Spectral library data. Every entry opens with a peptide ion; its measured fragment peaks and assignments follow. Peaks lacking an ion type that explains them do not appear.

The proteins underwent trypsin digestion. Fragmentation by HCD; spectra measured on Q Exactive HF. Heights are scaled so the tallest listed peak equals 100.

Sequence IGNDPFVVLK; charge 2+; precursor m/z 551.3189
120.081	89	imm(F)
129.103	38	y1-H2O
130.086	23	y1-NH3
143.118	32	a2
147.112	62	y1
171.113	73	b2
217.132	13	int(PF-CO)
230.077	19	int(ND)
245.127	33	int(PF)
260.197	36	y2
285.155	17	b3
344.195	51	int(PFV)
359.264	47	y3
400.182	22	b4
443.265	31	int(PFVV)
458.331	12	y4
556.347	10	int(PFVVL)
702.455	100	y6
817.475	16	y7
931.515	33	y8
971.521	12	y9-NH3
988.545	82	y9
Match probability: 0.99

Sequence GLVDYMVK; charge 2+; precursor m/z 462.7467
104.053	7	imm(M)
129.103	9	y1-H2O
130.087	6	y1-NH3
136.076	28	imm(Y)
143.118	100	a2
147.113	16	y1
171.113	39	b2
246.181	16	y2
377.221	6	y3
378.166	20	int(VDY)
410.140	10	int(DYM)
509.207	7	int(VDYM)
540.285	13	y4
655.313	22	y5
754.380	27	y6
Match probability: 0.99

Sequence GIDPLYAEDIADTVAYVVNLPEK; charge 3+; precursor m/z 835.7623
130.087	12	y1-NH3
136.076	78	imm(Y)
143.118	64	a2
147.112	11	y1
171.112	20	b2
183.149	15	int(PL-CO)
199.106	16	int(PE-CO)
201.123	21	int(TV)
211.144	17	int(PL)
214.116	12	int(VN)
227.102	14	int(PE)
286.139	16	b3
326.168	12	int(IDP)
373.209	100	y3
374.207	21	int(PLY)
383.188	15	b4
486.290	20	y4
600.335	22	y5
659.334	27	b6
699.403	48	y6
798.467	43	y7
961.533	58	y8
1032.569	63	y9
Match probability: 0.99

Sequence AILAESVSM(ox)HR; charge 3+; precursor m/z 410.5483
102.055	11	imm(E)
110.072	4	imm(H)
157.134	100	a2
167.118	6	b2-H2O
175.119	21	y1
185.129	48	b2
288.119	4	int(AES)
312.177	5	y2
366.677	5	y6^2
422.193	9	y7-H2O^2
431.197	5	y7^2
466.713	6	y8^2
482.248	12	y4-CH4SO
546.245	19	y4
581.312	4	y5-CH4SO
645.314	7	y5
668.346	16	y6-CH4SO
732.349	15	y6
797.395	10	y7-CH4SO
861.392	10	y7
868.429	7	y8-CH4SO
Match probability: 0.99

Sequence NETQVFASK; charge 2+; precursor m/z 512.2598
101.071	30	imm(Q)
102.056	49	imm(E)
120.081	43	imm(F)
129.103	100	y1-H2O
130.087	61	y1-NH3
147.113	88	y1
216.099	52	a2
234.145	66	y2
244.093	71	b2
452.249	31	y4
551.322	28	y5
679.378	32	y6
780.424	43	y7
Match probability: 0.99